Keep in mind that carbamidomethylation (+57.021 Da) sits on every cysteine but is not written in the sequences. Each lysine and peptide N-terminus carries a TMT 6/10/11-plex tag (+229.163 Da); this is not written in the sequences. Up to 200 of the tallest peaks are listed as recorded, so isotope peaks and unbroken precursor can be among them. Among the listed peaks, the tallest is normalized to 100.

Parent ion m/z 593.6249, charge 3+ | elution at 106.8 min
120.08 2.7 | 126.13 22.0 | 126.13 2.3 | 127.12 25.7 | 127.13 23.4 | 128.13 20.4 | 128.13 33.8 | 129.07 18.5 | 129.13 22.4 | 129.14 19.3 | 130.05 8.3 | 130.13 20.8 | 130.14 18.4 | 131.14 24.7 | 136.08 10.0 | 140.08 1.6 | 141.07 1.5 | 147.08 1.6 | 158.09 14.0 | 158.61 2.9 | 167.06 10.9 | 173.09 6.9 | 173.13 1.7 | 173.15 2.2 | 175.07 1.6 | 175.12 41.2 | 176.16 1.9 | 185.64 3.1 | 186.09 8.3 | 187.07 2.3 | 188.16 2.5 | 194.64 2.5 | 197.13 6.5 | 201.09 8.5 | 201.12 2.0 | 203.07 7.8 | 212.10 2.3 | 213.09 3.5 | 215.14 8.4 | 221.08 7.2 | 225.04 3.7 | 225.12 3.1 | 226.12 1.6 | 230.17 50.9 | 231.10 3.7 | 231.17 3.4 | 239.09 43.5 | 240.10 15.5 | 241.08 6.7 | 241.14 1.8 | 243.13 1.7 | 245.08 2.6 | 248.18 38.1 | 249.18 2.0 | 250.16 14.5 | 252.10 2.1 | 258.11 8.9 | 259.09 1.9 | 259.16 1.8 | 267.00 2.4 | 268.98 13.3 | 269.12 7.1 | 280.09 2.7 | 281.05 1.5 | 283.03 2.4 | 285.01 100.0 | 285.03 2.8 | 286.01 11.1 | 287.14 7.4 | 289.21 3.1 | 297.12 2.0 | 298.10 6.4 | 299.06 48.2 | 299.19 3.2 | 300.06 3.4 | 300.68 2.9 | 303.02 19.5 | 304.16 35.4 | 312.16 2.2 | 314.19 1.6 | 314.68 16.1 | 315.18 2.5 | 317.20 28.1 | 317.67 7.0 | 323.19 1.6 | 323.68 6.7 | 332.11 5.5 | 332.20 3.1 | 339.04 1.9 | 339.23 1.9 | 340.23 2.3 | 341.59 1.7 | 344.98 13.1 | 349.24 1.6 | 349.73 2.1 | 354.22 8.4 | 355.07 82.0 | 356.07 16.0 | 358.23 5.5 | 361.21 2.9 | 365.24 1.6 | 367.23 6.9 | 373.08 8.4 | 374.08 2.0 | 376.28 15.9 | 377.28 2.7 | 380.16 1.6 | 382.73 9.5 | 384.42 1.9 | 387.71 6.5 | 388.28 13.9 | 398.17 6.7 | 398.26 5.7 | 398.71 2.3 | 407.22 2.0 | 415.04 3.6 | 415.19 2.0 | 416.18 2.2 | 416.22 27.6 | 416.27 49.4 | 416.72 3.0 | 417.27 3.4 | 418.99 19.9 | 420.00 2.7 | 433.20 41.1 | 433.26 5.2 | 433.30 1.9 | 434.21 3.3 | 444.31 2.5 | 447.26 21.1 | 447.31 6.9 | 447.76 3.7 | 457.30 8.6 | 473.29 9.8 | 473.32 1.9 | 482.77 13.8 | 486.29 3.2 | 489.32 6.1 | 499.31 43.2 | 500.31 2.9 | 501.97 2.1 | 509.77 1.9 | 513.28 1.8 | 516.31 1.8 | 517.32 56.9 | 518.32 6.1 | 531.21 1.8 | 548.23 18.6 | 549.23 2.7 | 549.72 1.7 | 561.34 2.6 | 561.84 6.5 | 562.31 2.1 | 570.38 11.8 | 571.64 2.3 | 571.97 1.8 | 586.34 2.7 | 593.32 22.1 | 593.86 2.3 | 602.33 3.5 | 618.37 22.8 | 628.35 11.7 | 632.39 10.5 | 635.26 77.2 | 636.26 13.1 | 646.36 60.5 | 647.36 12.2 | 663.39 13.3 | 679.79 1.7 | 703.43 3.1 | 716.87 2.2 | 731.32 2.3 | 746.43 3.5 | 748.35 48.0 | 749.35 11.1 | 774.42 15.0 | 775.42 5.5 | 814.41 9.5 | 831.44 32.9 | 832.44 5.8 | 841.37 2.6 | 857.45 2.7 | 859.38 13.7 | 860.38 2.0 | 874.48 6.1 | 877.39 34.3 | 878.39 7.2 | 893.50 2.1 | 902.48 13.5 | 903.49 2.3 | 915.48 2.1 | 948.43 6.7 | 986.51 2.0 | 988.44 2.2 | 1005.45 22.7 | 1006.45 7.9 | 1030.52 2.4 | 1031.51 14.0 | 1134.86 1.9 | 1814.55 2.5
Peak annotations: y(1) (175.12) | y(2) (304.16) | y(3) (433.20) | y(4) (548.23) | y(5) (635.26) | y(6) (748.35) | y(7) (877.39) | y(8) (948.43) | y(9) (1005.45) | b(1) (317.20) | b(2) (416.27) | b(3) (517.32) | b(4) (646.36) | b(5) (774.42) | b(6) (831.44) | b(7) (902.48) | b(8) (1031.51) | y(1)-NH3 (158.09) | y(2)-NH3 (287.14) | y(3)-H2O (415.19) | y(3)-NH3 (416.18) | y(4)-NH3 (531.21) | y(6)-NH3 (731.32) | y(7)-H2O (859.38) | b(2)-H2O (398.26) | b(3)-H2O (499.31) | b(4)-H2O (628.35) | b(6)-NH3 (814.41) | a(1) (289.21) | a(2) (388.28) | a(3) (489.32) | a(4) (618.37) | a(5) (746.43) | a(7) (874.48) | int GA (129.07) | int AE-CO (173.09) | int VT-CO (173.13) | int SN[Deamidated]-CO (175.07) | int QG (186.09) | int AE (201.09) | int VT (201.12) | int SN[Deamidated] (203.07) | int TE-H2O (213.09) | int EL-CO (215.14) | int EL-H2O (225.12) | int TE (231.10) | int EQ-H2O (240.10) | int EE-H2O (241.08) | int EL (243.13) | int N[Deamidated]E (245.08) | int EQ (258.11) | int EE (259.09) | int SN[Deamidated]E (332.11) | intact tag (230.17) | reporter ion (126.13) | reporter ion (126.13) | reporter ion (127.12) | reporter ion (127.13) | reporter ion (128.13) | reporter ion (128.13) | reporter ion (129.13) | reporter ion (129.14) | reporter ion (130.13) | reporter ion (130.14) | reporter ion (131.14) | intact tag isotope (231.17) | b(2) isotope (417.27) | y(3) isotope (434.21) | b(3)-H2O isotope (500.31) | b(3) isotope (518.32) | y(4) isotope (549.23) | y(5) isotope (636.26) | b(4) isotope (647.36) | y(6) isotope (749.35) | b(5) isotope (775.42) | b(6) isotope (832.44) | y(7)-H2O isotope (860.38) | y(7) isotope (878.39) | b(7) isotope (903.49) | y(9) isotope (1006.45)
Rank 1: SVTEQGAELSN[Deamidated]EER
Certainty: secure
Elemental formula: C69[13C]4H120N19[15N]O31
Calculated mass: 1777.8533 Da
Mass error: -0.2 ppm
Intensity explained: 58%
Backbone bonds with an ion: 13 of 13
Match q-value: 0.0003
Protein's organism: Homo sapiens

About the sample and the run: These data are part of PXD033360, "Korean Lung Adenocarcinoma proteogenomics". The origin of the sample is Homo sapiens. The sample: material: lung tissue; clinical group: never-smoker lung adenocarcinoma without EGFR or ALK alteration; extract: tryptic peptides, high-pH reversed-phase fraction, global proteome; fraction: 22. The sample was digested using trypsin. Instrument used: Q Exactive. Fragmentation used: HCD.